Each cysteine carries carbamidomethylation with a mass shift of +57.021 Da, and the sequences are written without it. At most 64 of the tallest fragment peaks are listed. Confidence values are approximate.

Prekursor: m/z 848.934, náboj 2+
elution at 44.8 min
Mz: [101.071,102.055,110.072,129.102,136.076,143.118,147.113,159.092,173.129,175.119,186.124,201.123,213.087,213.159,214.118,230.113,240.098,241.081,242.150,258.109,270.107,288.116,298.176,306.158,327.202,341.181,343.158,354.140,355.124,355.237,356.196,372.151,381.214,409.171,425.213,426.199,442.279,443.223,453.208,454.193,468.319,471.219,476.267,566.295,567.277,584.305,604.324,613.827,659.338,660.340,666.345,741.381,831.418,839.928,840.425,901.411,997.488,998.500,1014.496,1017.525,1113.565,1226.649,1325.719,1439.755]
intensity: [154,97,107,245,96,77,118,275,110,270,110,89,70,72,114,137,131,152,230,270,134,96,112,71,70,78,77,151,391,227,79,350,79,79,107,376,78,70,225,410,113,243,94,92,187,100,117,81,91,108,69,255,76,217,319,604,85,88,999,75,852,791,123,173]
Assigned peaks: 101.07 [a_1] | 102.06 [Imm-E] | 110.07 [Imm-H] | 175.12 [y_1] | 186.12 [int NV-CO] | 213.16 [int VL] | 214.12 [int NV] | 230.11 [a_2] | 240.10 [b_2-H2O] | 241.08 [b_2-NH3] | 258.11 [b_2] | 306.16 [y_2] | 327.20 [int NVL] | 354.14 [b_3-H2O] | 355.12 [b_3-NH3] | 372.15 [b_3] | 443.22 [a_4] | 453.21 [b_4-H2O] | 454.19 [b_4-NH3] | 471.22 [b_4] | 476.27 [y_4] | 566.30 [b_5-H2O] | 567.28 [b_5-NH3] | 584.31 [b_5] | 604.32 [y_5] | 613.83 [y_10^2] | 666.35 [b_6-NH3] | 741.38 [y_6] | 839.93 [parent-H2O^2] | 840.43 [parent-NH3^2] | 901.41 [y_7] | 1014.50 [y_8] | 1113.57 [y_9] | 1226.65 [y_10] | 1325.72 [y_11] | 1439.76 [y_12]
ID: QENVLVICHQAVMR - 99%
Formula: C71H121N23O21S2
Share of listed intensity explained: 71%
Bonds covered: 11 of 13
Precursor neutral mass: 1695.853 Da

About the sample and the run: The sample analysed here came from Homo sapiens. Conditions of this sample: material: liver tissue; method: LC-MS/MS, Q Exactive HF. The sample was digested using trypsin. Peptides were fragmented with HCD.